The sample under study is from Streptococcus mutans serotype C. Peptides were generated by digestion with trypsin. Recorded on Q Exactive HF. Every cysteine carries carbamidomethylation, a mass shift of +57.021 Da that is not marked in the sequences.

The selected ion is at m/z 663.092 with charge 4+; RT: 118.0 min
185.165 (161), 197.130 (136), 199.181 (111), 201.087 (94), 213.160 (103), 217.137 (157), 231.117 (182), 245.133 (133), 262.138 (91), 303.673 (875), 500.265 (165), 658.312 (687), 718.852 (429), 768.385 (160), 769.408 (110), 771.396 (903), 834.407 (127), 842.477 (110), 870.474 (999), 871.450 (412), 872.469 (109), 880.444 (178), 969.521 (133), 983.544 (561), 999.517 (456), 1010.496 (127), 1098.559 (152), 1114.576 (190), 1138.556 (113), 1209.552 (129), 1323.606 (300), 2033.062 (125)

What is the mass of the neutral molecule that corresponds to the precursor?
The value is 2648.339 Da, the product of (m/z − 1.00728) and 4.

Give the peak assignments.
- 262.138: y2 +DK
- 880.444: y7
- 1209.552: y10 +AEE
- 1323.606: y11 +N
- 718.852: y12^2 +L
- 768.385: y13^2 +V
- 658.312: b6
- 771.396: b7 +I
- 870.474: b8 +V
- 983.544: b9 +L
- 1114.576: b10 +M
- 185.165: int. IV-CO
- 201.087: int. AE
- 213.160: int. IV
- 217.137: int. LM-CO
- 231.117: int. MV
- 245.133: int. LM

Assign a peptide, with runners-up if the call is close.
AIDRSDIVLMVLNAEEGIREYDK
Chance of being right: 0.99

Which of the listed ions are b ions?
b6, b7, b8, b9 and b10.

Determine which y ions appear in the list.
y2, y7, y10, y11, y12 and y13.

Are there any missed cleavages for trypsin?
2; cleavage was missed after R4 and R19.

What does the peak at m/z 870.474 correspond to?
You are looking at b8 at m/z 870.474, which corresponds to the first 8 residues (AIDRSDIV), charge 1+.